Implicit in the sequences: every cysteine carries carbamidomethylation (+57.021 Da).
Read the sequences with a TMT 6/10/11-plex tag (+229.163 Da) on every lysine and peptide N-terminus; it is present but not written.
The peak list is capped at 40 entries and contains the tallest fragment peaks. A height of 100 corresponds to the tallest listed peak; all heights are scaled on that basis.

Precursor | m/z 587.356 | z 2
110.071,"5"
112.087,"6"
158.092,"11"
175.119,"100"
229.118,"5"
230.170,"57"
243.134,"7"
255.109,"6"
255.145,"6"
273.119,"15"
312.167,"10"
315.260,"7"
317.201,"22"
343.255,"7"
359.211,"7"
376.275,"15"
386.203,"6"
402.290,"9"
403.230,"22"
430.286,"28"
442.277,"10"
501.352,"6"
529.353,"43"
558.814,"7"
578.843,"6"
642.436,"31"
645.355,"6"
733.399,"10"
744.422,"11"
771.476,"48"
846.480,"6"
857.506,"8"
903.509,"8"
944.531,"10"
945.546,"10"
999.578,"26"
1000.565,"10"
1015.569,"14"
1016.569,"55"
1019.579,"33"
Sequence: SIVLELDR
Conf.: 99%
Bonds covered: 6 of 7
Measured neutral mass: 1172.697 Da
Cleavage: one end was not made by the enzyme
Order not shown by the fragments: L6-D7
Matched peaks:
110.071,"5" "n/a"
112.087,"6" "Imm-R-NH3"
158.092,"11" "y_1-NH3"
175.119,"100" "y_1"
229.118,"5" "internal LD"
230.170,"57" "cleaved tag"
243.134,"7" "internal LE"
255.109,"6" "n/a"
255.145,"6" "n/a"
273.119,"15" "y_2-NH3"
312.167,"10" "n/a"
315.260,"7" "n/a"
317.201,"22" "b_1"
343.255,"7" "n/a"
359.211,"7" "n/a"
376.275,"15" "n/a"
386.203,"6" "y_3-NH3"
402.290,"9" "a_2"
403.230,"22" "y_3"
430.286,"28" "b_2"
442.277,"10" "n/a"
501.352,"6" "a_3"
529.353,"43" "b_3"
558.814,"7" "n/a"
578.843,"6" "p-NH3^2"
642.436,"31" "b_4"
645.355,"6" "y_5"
733.399,"10" "n/a"
744.422,"11" "y_6"
771.476,"48" "b_5"
846.480,"6" "n/a"
857.506,"8" "y_7"
903.509,"8" "n/a"
944.531,"10" "n/a"
945.546,"10" "n/a"
999.578,"26" "n/a"
1000.565,"10" "n/a"
1015.569,"14" "n/a"
1016.569,"55" "n/a"
1019.579,"33" "n/a"

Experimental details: Species listed for the study: Homo sapiens and Mus musculus. Recorded for this sample: method: TMT isobaric labelling, high pH reversed-phase fractionation, nanoLC-MS/MS DDA; fraction: fraction 11. Protease: trypsin. These are HCD spectra.